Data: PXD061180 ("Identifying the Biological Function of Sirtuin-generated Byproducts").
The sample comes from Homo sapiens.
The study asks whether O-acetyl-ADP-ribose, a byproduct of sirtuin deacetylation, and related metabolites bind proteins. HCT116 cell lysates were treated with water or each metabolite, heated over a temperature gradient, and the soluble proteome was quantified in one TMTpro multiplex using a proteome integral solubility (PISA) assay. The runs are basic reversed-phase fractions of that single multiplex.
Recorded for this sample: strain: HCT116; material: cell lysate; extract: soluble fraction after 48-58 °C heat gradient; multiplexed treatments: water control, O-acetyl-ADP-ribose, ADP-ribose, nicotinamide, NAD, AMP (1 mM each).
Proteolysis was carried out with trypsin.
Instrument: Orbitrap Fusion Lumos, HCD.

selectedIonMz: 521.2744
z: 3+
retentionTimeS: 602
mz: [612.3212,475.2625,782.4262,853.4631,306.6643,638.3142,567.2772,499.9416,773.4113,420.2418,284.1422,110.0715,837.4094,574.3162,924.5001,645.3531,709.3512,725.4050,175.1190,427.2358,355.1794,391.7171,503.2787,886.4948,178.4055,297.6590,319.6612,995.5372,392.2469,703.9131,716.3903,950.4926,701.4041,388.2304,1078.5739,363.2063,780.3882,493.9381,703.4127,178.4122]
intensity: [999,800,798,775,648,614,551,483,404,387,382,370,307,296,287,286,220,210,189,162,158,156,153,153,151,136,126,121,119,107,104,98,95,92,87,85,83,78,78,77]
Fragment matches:
* 175.1190 = y1 +R
* 388.2304 = y3 +NV
* 475.2625 = y4 +S
* 612.3212 = y5 +H
* 306.6643 = y5^2
* 725.4050 = y6 +L
* 363.2063 = y6^2
* 782.4262 = y7 +G
* 391.7171 = y7^2
* 853.4631 = y8 +A
* 427.2358 = y8^2
* 924.5001 = y9 +A
* 995.5372 = y10 +A
* 420.2418 = b1 +(+304.21)-D
* 567.2772 = b2 +M(+15.99)
* 638.3142 = b3 +A
* 709.3512 = b4 +A
* 780.3882 = b5 +A
* 837.4094 = b6 +G
* 950.4926 = b7 +L
* 297.6590 = y5-H2O^2
* 1078.5739 = y11-CH4SO
* 503.2787 = b2-CH4SO
* 574.3162 = b3-CH4SO
* 645.3531 = b4-CH4SO
* 716.3903 = b5-CH4SO
* 773.4113 = b6-CH4SO
* 886.4948 = b7-CH4SO
* 392.2469 = a1
* 499.9416 = precursor-CH4SO^3
* 110.0715 = immonium H
Candidate peptides:
  (+304.21)-DM(+15.99)AAAGLHSNVR, probability 99%
Modified residues: a TMTpro tag on the N-terminus and oxidation on M2; Monoisotopic mass: 1560.8003 Da; Mass error: +0.7 ppm; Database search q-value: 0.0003; Protein match: Anaphase-promoting complex subunit 7 (ANAPC7, Q9UJX3); Protein positions: 9-20; Species: Homo sapiens; Precursor neutral mass: 1560.801 Da